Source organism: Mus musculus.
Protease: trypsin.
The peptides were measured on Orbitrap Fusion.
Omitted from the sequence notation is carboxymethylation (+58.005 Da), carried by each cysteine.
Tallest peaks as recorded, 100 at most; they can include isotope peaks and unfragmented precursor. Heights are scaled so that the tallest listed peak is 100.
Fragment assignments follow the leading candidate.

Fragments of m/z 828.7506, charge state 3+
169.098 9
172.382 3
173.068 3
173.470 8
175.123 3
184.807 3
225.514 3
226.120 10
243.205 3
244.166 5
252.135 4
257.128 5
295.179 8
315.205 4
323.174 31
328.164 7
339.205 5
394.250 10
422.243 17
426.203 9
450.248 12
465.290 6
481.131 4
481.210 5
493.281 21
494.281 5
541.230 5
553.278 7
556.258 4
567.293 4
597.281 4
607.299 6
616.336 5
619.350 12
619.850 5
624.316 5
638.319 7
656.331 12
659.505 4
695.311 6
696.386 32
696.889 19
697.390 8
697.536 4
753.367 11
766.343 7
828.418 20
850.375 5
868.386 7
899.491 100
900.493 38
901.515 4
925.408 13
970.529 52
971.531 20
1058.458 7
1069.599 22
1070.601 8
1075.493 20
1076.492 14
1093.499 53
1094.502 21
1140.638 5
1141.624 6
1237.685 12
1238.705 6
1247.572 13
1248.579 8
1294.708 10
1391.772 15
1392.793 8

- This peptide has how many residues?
  27 residues in total.

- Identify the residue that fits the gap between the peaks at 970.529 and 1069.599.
  Gap of 99.070 observed, consistent with residue mass 99.068 for valine (V).

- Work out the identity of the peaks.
  internal AP at 169.098, internal PQ at 226.120, y2 at 244.166, internal PGP at 252.135, b3 at 257.128, y3 at 315.205, internal GPAP at 323.174, b4 at 328.164, internal PAVA at 339.205, internal PGPAV at 422.243, internal PQAE at 426.203, y9++ at 450.248, internal PGPAVA at 493.281, internal PGPAVA isotope at 494.281, internal PQAEN(+0.98) at 541.230, b6 at 553.278, y6 at 616.336, y13++ at 619.350, y13++ isotope at 619.850, b7 at 624.316, y15++ at 696.386, y15++ isotope at 696.889, y15++ 2nd isotope at 697.390, b8 at 753.367, b9-H2O at 850.375, b9 at 868.386, y9 at 899.491, y9 isotope at 900.493, b10 at 925.408, y10 at 970.529, y10 isotope at 971.531, y11 at 1069.599, y11 isotope at 1070.601, b12-H2O at 1075.493, b12-H2O isotope at 1076.492, b12 at 1093.499, b12 isotope at 1094.502, y12 at 1140.638, y13 at 1237.685, b14 at 1247.572, b14 isotope at 1248.579, y14 at 1294.708, y15 at 1391.772

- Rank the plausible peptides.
  1. QGAAPQAEN(+0.98)GPAPGPAVAPSVATEAPK - confident, 98%